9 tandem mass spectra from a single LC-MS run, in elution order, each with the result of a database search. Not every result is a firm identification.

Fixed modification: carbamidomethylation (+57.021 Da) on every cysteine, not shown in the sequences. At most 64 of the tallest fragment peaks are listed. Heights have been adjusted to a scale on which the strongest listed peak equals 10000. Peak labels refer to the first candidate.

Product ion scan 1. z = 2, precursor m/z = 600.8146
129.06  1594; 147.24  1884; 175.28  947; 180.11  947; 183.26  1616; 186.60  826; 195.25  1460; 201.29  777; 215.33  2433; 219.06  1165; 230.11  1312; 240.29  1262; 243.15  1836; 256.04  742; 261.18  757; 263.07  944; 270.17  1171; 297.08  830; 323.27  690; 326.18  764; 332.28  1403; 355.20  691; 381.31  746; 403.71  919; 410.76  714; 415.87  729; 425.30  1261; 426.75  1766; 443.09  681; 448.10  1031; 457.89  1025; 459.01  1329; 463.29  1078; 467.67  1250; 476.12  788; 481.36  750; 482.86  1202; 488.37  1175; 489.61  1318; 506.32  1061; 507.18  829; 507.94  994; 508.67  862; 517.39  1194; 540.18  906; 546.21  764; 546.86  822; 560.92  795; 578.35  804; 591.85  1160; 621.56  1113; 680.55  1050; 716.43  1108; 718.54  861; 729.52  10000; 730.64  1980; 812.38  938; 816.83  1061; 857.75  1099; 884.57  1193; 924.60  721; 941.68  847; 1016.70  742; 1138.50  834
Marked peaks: 147.24 is y1; 215.33 is a2; 243.15 is b2; 326.18 is b3-H2O; 517.39 is y4; 591.85 is precursor-H2O^2; 729.52 is y6; 730.64 is y6+i; 857.75 is y7
Call: ELTQPDDVRK, likely
Measured neutral mass: 1199.615 Da

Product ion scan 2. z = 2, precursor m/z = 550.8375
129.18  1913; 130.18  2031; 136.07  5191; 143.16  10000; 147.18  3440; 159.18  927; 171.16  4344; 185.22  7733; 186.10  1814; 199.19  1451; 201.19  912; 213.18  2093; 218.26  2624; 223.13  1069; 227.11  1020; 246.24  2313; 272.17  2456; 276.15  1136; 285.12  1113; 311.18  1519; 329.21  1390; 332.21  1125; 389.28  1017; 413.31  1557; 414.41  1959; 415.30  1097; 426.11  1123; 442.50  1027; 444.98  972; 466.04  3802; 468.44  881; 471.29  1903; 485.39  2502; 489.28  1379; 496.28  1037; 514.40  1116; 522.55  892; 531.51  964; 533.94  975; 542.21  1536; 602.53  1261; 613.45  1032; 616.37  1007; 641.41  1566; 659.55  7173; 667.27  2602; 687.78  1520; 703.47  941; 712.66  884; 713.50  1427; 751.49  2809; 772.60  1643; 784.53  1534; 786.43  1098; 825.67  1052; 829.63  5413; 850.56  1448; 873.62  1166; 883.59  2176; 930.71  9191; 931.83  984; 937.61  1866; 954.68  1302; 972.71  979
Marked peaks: 129.18 is y1-H2O; 130.18 is y1-NH3; 143.16 is a2; 147.18 is y1; 171.16 is b2; 276.15 is y2; 389.28 is y3; 466.04 is y8^2; 471.29 is y4-NH3; 496.28 is b5-H2O; 514.40 is b5; 542.21 is precursor-H2O^2; 613.45 is b6; 712.66 is b7; 784.53 is y7-H2O; 825.67 is b8; 930.71 is y8; 931.83 is y8+i; 937.61 is b9-NH3; 954.68 is b9
Call: VAKSQVVIEK, likely
Measured neutral mass: 1099.660 Da

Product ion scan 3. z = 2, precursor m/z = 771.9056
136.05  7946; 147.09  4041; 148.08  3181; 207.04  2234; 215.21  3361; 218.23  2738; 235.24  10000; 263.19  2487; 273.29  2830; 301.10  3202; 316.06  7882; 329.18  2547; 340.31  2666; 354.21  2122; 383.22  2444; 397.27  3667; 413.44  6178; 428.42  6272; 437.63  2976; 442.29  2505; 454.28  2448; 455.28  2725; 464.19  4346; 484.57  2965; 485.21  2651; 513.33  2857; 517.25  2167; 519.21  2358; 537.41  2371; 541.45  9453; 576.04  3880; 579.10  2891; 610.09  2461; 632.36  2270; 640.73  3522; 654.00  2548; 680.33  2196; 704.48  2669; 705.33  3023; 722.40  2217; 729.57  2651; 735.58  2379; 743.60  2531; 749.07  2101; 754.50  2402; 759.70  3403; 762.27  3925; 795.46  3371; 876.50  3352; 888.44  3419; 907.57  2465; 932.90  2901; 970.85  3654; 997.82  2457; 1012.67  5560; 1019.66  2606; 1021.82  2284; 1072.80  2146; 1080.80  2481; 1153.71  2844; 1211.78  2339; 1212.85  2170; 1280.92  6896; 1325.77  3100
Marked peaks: 147.09 is y1; 428.42 is y4; 485.21 is b4-H2O; 541.45 is y5; 888.44 is b8; 1153.71 is y11
Call: M(ox)ELLCPAGNLPALK, possible / SEVLTHIGNEMLAK with an M+1 precursor, unlikely
Measured neutral mass: 1541.797 Da

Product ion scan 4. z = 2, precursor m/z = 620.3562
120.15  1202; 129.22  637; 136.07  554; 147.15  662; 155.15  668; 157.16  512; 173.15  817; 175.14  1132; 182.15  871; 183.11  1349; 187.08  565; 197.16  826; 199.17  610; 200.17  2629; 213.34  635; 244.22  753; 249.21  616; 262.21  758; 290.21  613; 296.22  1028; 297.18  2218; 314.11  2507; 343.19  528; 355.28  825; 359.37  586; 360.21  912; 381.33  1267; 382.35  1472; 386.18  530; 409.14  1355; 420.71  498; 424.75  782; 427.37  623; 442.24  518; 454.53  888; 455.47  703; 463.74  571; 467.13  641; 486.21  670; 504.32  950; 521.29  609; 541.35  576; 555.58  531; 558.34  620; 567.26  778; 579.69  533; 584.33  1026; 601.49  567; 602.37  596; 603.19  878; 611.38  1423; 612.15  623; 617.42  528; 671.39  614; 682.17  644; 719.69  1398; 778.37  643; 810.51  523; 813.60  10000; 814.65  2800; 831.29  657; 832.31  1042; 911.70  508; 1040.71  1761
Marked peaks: 157.16 is y1-H2O; 175.14 is y1; 182.15 is b2-H2O; 183.11 is b2-NH3; 200.17 is b2; 296.22 is b3-H2O; 297.18 is b3-NH3; 314.11 is b3; 359.37 is y3; 463.74 is y8^2; 584.33 is y5-NH3; 601.49 is y5; 611.38 is precursor-H2O^2; 1040.71 is y9
Call: AKNPDIEIIAR, likely
Measured neutral mass: 1238.698 Da

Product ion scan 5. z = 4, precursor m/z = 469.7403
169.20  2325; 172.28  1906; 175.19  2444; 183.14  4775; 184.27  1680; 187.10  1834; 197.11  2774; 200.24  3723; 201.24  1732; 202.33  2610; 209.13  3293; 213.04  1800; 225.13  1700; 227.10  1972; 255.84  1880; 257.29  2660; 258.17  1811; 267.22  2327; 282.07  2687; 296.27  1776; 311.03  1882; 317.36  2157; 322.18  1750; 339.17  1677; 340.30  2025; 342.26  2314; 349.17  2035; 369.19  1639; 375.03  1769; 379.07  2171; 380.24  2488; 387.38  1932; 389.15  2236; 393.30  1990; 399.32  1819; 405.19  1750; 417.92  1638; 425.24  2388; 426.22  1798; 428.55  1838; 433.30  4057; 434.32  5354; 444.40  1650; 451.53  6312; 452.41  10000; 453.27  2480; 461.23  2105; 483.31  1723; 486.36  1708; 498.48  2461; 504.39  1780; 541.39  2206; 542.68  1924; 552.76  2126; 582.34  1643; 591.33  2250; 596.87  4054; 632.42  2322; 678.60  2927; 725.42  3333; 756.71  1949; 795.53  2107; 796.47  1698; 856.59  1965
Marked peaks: 183.14 is b2-NH3; 200.24 is b2; 389.15 is y3; 504.39 is y4; 541.39 is b9^2; 632.42 is y5; 795.53 is y6
Call: AQIAHFFEHYKDLEK, probable
Precursor error: +0.3 ppm
Measured neutral mass: 1874.932 Da
Residues the ladder does not order: A1-Q2, I3-H9, L13-K15

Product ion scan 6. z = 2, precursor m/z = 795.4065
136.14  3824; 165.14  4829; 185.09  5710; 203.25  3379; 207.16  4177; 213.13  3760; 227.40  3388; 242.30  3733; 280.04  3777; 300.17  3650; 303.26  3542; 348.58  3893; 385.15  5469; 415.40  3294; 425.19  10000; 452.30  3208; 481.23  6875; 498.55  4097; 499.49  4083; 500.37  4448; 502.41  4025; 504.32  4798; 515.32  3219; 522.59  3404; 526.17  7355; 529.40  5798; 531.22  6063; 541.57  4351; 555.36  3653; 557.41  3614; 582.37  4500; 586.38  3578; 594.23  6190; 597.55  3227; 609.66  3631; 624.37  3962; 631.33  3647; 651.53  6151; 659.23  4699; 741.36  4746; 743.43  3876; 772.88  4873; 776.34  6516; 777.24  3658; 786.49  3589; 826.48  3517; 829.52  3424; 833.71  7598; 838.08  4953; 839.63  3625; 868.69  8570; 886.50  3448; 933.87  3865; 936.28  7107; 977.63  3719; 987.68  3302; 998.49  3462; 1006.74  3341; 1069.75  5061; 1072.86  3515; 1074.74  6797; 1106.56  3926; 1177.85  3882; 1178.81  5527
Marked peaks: 136.14 is Imm-Y; 185.09 is a2; 213.13 is b2; 300.17 is b3; 500.37 is b5; 743.43 is y7; 776.34 is b7; 777.24 is b7+i; 786.49 is precursor-H2O^2; 977.63 is y9; 1177.85 is y11
Call: DPSLSLYAIPDGDVK, possible
Measured neutral mass: 1588.798 Da

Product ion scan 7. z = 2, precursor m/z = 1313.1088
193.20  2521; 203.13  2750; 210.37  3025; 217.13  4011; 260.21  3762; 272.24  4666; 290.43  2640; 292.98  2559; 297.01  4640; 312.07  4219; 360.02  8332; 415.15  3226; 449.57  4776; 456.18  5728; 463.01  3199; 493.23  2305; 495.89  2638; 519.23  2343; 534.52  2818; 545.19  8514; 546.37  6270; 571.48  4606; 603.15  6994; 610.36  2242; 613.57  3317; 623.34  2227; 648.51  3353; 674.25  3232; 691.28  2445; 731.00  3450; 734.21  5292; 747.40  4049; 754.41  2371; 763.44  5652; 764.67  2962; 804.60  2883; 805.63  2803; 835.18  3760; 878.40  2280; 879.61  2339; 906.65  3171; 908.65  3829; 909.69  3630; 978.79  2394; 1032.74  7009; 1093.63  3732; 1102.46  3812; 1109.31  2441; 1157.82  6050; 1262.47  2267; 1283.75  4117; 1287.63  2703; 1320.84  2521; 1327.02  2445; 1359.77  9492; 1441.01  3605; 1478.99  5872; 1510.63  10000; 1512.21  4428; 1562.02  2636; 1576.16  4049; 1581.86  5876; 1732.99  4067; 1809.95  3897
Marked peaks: 272.24 is y2; 456.18 is y4; 571.48 is y5; 734.21 is y6
Call: GAVPYAYTANLGQPDEEDYDAIPR, possible
Measured neutral mass: 2624.203 Da

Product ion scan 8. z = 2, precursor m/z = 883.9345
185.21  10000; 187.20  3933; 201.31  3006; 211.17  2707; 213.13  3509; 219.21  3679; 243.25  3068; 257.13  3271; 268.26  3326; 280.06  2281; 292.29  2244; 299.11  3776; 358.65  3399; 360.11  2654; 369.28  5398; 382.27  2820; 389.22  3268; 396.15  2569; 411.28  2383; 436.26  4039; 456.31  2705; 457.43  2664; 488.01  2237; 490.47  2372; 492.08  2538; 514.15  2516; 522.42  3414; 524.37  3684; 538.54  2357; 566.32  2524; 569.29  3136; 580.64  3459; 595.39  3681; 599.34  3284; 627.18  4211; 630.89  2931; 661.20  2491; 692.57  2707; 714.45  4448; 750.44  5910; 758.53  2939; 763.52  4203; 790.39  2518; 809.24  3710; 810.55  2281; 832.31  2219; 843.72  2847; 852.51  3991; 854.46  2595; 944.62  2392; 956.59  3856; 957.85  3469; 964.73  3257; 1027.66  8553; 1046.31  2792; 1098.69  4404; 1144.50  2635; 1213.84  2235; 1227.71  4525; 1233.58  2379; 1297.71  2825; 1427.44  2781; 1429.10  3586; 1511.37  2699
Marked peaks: 243.25 is b2; 522.42 is b5-H2O; 595.39 is y5; 714.45 is y13^2; 956.59 is y8; 1027.66 is y9; 1098.69 is y10; 1227.71 is y11
Call: IEPSLEAAFVDYGAER, probable
Precursor error: +1.2 ppm
Measured neutral mass: 1765.854 Da
Residues the ladder does not order: I1-E2, S4-L5, F9-D11, Y12-R16

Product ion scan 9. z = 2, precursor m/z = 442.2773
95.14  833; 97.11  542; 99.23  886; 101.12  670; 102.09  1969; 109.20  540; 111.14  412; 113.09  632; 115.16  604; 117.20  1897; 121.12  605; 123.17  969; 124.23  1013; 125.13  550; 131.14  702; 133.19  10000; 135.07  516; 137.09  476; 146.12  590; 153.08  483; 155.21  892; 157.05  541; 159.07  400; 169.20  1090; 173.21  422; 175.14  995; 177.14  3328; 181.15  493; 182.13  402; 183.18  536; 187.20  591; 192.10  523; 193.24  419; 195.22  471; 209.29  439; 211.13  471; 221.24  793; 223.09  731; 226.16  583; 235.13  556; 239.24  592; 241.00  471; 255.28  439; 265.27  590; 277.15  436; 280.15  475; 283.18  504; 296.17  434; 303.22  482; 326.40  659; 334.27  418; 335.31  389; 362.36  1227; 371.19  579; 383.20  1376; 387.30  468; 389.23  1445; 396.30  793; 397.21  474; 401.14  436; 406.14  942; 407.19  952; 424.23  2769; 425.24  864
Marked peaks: 175.14 is y1; 183.18 is a2; 211.13 is b2; 303.22 is y2; 407.19 is b4-H2O
Call: LPTLRQR, unlikely
Measured neutral mass: 882.540 Da

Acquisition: The proteins had been digested by trypsin. The experiment used HCD for fragmentation. Fragment masses are of low resolution, good to about 0.5 m/z.